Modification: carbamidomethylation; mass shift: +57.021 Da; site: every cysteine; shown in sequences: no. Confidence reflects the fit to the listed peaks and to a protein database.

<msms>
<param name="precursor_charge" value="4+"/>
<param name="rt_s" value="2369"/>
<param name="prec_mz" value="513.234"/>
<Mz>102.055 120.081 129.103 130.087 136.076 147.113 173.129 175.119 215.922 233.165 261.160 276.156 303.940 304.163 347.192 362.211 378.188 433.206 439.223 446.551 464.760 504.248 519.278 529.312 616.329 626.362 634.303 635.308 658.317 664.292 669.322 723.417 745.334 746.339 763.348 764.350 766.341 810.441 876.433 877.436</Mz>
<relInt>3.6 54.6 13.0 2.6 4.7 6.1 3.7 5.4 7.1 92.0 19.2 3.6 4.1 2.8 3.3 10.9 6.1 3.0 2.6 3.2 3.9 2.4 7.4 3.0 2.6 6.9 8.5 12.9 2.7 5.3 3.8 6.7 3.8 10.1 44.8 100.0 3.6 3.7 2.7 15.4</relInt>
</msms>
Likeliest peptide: M(ox)DVTDKYKYPEGSSEER (confidence 90%)
Mods: oxidation on M1; Bond coverage: 4 of 16; Protein match: Protein-glutamine gamma-glutamyltransferase E (Tgm3, Q08189); Protein's organism: Mus musculus; Observed mass: 2048.907 Da; Order not fixed by the main ion series: M1-E11, G12-S14
Fragment ions: 175.119 y1, 304.163 y2, 433.206 y3, 664.292 y6, 102.055 immonium E, 136.076 immonium Y
Probably co-isolated: FIEDTAAEK, charge 2, m/z 512.25; its peaks: 147.113 y1, 261.160 b2, 276.156 y2, 347.192 y3, 519.278 y5, 634.303 y6, 763.348 y7, 876.433 y8

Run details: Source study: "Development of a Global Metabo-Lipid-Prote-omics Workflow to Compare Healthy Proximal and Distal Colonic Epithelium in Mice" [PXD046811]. The sample under study is from Mus musculus. Recorded for this sample: genotype: wild type; health: healthy. Peptides were generated by digestion with trypsin. Instrument: Q Exactive HF-X (fragmentation by HCD).